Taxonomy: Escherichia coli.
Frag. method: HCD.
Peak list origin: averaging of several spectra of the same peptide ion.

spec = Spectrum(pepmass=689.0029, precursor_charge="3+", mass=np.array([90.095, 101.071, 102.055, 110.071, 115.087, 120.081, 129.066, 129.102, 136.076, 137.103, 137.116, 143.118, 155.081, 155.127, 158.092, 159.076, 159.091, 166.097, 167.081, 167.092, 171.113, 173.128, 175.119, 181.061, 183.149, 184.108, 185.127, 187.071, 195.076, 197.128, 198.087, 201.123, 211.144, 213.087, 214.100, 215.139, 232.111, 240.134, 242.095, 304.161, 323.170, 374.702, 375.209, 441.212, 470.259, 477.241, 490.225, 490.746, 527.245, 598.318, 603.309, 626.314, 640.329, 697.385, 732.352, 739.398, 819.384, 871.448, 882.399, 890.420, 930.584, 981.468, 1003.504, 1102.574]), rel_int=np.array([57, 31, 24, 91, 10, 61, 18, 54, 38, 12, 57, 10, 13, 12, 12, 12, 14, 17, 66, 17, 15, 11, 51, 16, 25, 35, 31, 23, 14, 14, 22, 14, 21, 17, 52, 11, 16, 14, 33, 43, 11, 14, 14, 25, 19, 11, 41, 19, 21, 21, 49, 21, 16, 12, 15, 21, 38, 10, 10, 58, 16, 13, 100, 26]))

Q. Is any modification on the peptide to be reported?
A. Yes: oxidation on M7.

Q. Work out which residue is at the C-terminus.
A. R = arginine.

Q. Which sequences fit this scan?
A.
  QMLGEEM[+15.9949]KVIASELGEER | 0.90
  QM[+15.9949]LGEEMKVIASELGEER | 0.10
The peaks do not settle the modification site.

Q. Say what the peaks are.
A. 175.119 [y_1], 304.161 [y_2], 490.225 [y_4], 603.309 [y_5], 732.352 [y_6], 819.384 [y_7], 890.420 [y_8], 1003.504 [y_9], 1102.574 [y_10], 158.092 [y_1-NH3], 242.095 [b_2-H2O], 101.071 [a_1], 232.111 [a_2], 375.209 [int. M[+15.9949]KV], 102.055 [immonium E]

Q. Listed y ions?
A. y1, y2, y4, y5, y6, y7, y8, y9 and y10.

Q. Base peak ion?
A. The signal at m/z 1003.504 is annotated y_9: the last 9 residues (IASELGEER), charge 1+.

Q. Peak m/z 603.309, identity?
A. The identity of the m/z 603.309 peak is y_5: the last 5 residues (LGEER), charge 1+.